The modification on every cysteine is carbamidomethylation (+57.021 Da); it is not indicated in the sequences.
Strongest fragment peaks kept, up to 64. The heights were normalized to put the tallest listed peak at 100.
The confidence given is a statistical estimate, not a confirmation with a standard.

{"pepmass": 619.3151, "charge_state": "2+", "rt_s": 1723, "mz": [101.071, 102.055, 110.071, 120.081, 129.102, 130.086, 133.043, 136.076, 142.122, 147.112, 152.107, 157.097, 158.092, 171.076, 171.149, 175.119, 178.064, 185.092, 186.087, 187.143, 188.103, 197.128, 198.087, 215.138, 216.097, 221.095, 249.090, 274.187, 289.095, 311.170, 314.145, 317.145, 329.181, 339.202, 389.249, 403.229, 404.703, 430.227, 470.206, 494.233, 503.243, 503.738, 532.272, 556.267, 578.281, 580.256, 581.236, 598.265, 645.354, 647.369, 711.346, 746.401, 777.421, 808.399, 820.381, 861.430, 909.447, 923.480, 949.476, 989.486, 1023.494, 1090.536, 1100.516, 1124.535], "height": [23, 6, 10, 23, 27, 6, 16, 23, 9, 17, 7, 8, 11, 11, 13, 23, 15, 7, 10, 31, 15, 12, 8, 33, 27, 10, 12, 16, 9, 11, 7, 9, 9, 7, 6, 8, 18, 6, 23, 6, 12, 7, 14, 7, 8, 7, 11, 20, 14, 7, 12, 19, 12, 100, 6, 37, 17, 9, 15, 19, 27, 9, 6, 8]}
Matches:
1. LTNTPIQCYK (confident)
Modifications: only the fixed ones; Calculated mass: 1236.6173 Da; Precursor mass error: -1.3 ppm; Intensity explained: 58%; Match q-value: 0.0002
Explained peaks: imm. Q (101.071), y1-H2O (129.102), y1-NH3 (130.086), imm. C(cam) (133.043), imm. Y (136.076), y1 (147.112), a2 (187.143), internal-TN-CO (188.103), b2-H2O (197.128), internal-TN-H2O (198.087), b2 (215.138), internal-TN (216.097), internal-QC (289.095), b3-H2O (311.170), internal-TNT (317.145), b3 (329.181), internal-PIQ (339.202), y6++ (404.703), b4 (430.227), y3 (470.206), y8-H2O++ (503.243), y8-NH3++ (503.738), y4-H2O (580.256), y4-NH3 (581.236), y4 (598.265), y5 (711.346), y6 (808.399), y7 (909.447), y8 (1023.494), y9 (1124.535)

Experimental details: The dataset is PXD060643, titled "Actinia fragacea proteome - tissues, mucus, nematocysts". Organism: Actinia fragacea. Conditions of this sample: material: nematocysts; extract: SDT buffer protein extract, trypsin digest. Proteins were subjected to digestion with trypsin. The spectra were recorded on Q Exactive HF.